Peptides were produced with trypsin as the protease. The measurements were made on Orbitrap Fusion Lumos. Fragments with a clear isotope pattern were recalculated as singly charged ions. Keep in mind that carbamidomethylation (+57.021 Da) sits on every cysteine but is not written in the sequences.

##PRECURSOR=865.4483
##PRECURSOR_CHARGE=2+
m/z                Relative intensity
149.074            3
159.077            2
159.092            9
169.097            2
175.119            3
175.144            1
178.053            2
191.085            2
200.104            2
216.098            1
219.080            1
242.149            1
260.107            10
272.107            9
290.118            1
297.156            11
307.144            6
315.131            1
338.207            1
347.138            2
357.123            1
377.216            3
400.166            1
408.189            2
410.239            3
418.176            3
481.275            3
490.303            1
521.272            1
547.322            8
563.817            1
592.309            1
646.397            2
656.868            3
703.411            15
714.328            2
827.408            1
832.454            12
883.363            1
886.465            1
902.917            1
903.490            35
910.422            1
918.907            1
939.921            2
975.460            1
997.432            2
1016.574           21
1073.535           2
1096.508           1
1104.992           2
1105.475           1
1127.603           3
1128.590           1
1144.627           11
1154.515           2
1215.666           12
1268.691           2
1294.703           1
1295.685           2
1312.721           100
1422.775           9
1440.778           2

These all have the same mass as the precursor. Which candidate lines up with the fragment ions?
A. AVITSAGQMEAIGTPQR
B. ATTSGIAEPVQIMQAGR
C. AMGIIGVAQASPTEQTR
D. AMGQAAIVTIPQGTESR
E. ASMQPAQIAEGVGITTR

Answer: E, ASMQPAQIAEGVGITTR.

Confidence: near certain
Peak labels: 1312.721 = y13 | 903.490 = y9 | 1016.574 = y10 | 703.411 = y7 | 1215.666 = y12 | 832.454 = y8 | 297.156 = int(QPA) | 1144.627 = y11 | 260.107 = int(MQ) | 1422.775 = y14-H2O | 272.107 = b3-H2O | 547.322 = y5 | 377.216 = y3 | 656.868 = y13(2+) | 418.176 = b4 | 481.275 = int(PAQIA) | 175.119 = y1 | 410.239 = int(PAQI) | 1127.603 = y11-NH3 | 1295.685 = y13-NH3 | 169.097 = int(PA) | 191.085 = int(SM-CO) | 347.138 = int(SMQ) | 714.328 = b7 | 200.104 = int(AQ) | 1440.778 = y14 | 159.077 = b2 | 646.397 = y6 | 400.166 = b4-H2O | 219.080 = int(SM) | 290.118 = b3 | 827.408 = b8 | 1294.703 = y13-H2O | 563.817 = y11-H2O(2+) | 242.149 = int(QI) | 886.465 = y9-NH3 | 490.303 = y4